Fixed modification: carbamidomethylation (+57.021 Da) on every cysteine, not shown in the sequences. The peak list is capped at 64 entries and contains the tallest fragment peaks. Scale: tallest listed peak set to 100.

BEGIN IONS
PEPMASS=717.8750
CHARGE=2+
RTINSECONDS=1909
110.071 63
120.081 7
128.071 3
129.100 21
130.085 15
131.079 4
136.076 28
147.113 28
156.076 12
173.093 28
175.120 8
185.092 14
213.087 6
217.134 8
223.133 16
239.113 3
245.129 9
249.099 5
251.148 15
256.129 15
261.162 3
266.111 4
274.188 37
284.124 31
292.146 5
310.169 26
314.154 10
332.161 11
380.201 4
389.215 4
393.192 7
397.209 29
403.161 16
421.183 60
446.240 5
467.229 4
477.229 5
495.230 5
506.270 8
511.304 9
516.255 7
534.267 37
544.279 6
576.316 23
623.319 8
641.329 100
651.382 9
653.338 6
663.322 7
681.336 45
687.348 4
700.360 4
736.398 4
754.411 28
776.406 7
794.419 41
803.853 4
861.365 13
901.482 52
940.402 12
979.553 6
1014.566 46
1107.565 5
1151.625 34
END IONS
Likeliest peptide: [Delta:H(2)C(2)]-EQHLFLPFSYK (90%)
PTMs: an acetaldehyde adduct on the N-terminus
Backbone bonds with an ion: 8 of 10
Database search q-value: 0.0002
Protein: Apolipoprotein B-100 (APOB, P04114)
Species: Homo sapiens
Order taken from the database: E1-Q2, S9-Y10
Peak labels: 641.329 -> y5, 110.071 -> imm H, 421.183 -> b3, 901.482 -> y7, 1014.566 -> y8, 681.336 -> b5, 794.419 -> b6, 534.267 -> b4, 1151.625 -> y9, 284.124 -> b2, 397.209 -> y3, 136.076 -> imm Y, 147.113 -> y1, 754.411 -> y6, 576.316 -> y9 2+, 130.085 -> y1-NH3, 251.148 -> int(HL), 256.129 -> a2, 332.161 -> int(PFS), 245.129 -> int(PF), 511.304 -> int(HLFL), 217.134 -> int(PF-CO), 623.319 -> y5-H2O, 506.270 -> a4, 393.192 -> a3, 663.322 -> b5-H2O, 776.406 -> b6-H2O, 516.255 -> b4-H2O, 120.081 -> imm F, 653.338 -> a5, 544.279 -> y4, 1107.565 -> b9-H2O, 446.240 -> b7 2+, 736.398 -> y6-H2O, 266.111 -> b2-H2O, 128.071 -> a1, 261.162 -> int(LF)

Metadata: Origin (species): Homo sapiens. The sample: material: amniotic fluid. Protein cleavage by trypsin. What were the spectra measured on? Orbitrap Exploris 480.